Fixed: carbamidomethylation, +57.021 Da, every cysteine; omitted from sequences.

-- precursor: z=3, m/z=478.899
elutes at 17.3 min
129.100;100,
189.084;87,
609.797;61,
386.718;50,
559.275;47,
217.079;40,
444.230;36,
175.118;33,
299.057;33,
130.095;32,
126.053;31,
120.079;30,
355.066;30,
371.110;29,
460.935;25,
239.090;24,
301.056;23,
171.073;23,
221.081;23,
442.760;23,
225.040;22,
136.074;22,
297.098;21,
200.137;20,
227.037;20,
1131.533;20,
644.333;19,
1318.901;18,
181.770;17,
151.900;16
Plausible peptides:
#1 SETTEDGGDVIRR, probability 90%
Mods: none | Chemical formula: C56H95N19O25 | Monoisotopic mass: 1433.6746 Da | Explained intensity: 36%
Assigned peaks:
175.118 y1
189.084 a2
217.079 b2
386.718 y7^2
444.230 y8^2
559.275 y10^2
609.797 y11^2

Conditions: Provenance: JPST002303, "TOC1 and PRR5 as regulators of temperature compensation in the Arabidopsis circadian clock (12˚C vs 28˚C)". Sample origin: Arabidopsis thaliana. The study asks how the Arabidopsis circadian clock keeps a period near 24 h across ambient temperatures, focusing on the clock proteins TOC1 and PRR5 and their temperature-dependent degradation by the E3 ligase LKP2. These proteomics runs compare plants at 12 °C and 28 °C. Protease: trypsin. MS2 spectra: HCD, acquired on Orbitrap Exploris 480.